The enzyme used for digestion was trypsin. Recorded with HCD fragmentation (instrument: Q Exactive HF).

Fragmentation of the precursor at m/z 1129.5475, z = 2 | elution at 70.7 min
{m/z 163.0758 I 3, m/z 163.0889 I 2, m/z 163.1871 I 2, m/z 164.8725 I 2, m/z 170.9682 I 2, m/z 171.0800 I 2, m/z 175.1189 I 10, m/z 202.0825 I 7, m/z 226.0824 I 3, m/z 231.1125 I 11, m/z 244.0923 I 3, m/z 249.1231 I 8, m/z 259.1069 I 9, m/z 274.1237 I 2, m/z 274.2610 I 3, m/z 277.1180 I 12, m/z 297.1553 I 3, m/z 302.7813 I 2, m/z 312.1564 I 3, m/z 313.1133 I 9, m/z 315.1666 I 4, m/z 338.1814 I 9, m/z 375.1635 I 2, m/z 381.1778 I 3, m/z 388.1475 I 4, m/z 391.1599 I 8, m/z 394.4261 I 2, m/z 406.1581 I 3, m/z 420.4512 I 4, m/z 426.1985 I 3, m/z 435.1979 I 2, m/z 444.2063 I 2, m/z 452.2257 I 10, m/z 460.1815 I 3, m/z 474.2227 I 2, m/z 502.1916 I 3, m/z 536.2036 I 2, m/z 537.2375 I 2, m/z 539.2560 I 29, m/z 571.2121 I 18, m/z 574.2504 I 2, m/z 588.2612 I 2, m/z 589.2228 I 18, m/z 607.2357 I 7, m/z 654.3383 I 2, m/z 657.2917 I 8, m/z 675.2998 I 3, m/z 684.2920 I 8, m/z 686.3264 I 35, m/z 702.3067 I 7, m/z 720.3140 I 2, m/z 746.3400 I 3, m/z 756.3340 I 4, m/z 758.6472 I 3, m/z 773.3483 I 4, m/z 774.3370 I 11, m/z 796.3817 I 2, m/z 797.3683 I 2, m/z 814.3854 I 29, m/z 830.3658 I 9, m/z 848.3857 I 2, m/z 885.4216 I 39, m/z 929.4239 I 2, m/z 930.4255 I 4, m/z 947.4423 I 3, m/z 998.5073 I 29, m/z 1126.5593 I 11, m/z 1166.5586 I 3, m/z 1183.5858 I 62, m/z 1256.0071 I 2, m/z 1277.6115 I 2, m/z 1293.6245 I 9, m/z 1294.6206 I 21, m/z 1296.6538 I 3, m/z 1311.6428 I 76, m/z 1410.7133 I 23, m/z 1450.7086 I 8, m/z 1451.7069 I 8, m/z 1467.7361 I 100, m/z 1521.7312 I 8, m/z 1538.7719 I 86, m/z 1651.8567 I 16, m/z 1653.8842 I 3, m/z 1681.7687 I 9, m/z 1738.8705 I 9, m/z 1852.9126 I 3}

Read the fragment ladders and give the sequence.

Converting the precursor at m/z 1129.5475 (2+) to neutral mass gives 2257.080 Da.

y fragments, read from the C-terminus, starting with one water and one proton (19.018):
y1 175.1189: +156.1011 = R
y2 338.1814: +163.0625 = Y
y3 452.2257: +114.0443 = N
y4 539.2560: +87.0303 = S
y5 686.3264: +147.0704 = F
y6 814.3854: +128.0590 = Q
y7 885.4216: +71.0362 = A
y8 998.5073: +113.0857 = L/I
y9 1126.5593: +128.0520 = Q
y10 1183.5858: +57.0265 = G
y11 1311.6428: +128.0570 = Q
y12 1410.7133: +99.0705 = V
y13 1467.7361: +57.0228 = G
y14 1538.7719: +71.0358 = A
y15 1651.8567: +113.0848 = L/I
y16 1738.8705: +87.0138 = S
y17 1852.9126: +114.0421 = N
Mass difference, last y ion to MH+: 405.18 = residues not identified by this step

b series read N-terminus first; origin at a proton (1.007):
b2 277.1180: +276.1107 = perhaps E + F (order unknown)
b3 406.1581: +129.0401 = E
b5 607.2357: +201.0776 = perhaps N + S (order unknown)
b6 720.3140: +113.0783 = L/I
b(n) 848.3857: +128.0717 = perhaps Q, or A + G (order unknown)
b(n) 947.4423: +99.0566 = V

What the steps support is <gap 276.1107>ENSLAGVQGQLAQFSNYR; they leave the rest open. L = Leu or Ile.

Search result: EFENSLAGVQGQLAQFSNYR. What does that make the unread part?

The gap of 276.1107 is EF, calculated 276.111.
Whole peptide: calculated 2257.076 Da, measured 2257.080.

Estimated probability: 0.99
Fragment annotation: 1467.74 [y13] | 1538.77 [y14] | 1311.64 [y11] | 1183.59 [y10] | 885.42 [y7] | 686.33 [y5] | 539.26 [y4] | 814.39 [y6] | 998.51 [y8] | 1410.71 [y12] | 1294.62 [y11-NH3] | 589.22 [b5-H2O] | 1651.86 [y15] | 277.12 [b2] | 1126.56 [y9] | 774.34 [b7-NH3] | 452.23 [y3] | 175.12 [y1] | 1738.87 [y16] | 1293.62 [y11-H2O] | 259.11 [b2-H2O] | 338.18 [y2] | 830.37 [b8-H2O] | 1451.71 [y13-NH3 isotope] | 391.16 [internal-FEN] | 1521.73 [y14-NH3] | 1450.71 [y13-NH3] | 249.12 [a2] | 202.08 [internal-NS] | 702.31 [b6-H2O] | 607.24 [b5] | 315.17 [internal-NSL] | 930.43 [b9-NH3] | 773.35 [b7-H2O] | 388.15 [b3-H2O] | 226.08 [internal-EN-H2O] | 502.19 [b4-H2O] | 406.16 [b3] | 244.09 [internal-EN] | 297.16 [internal-NSL-H2O] | 1166.56 [y10-NH3] | 947.44 [b9] | 1852.91 [y17] | 720.31 [b6] | 848.39 [b8] | 435.20 [y3-NH3] | 796.38 [y6-H2O] | 444.21 [internal-ENSL]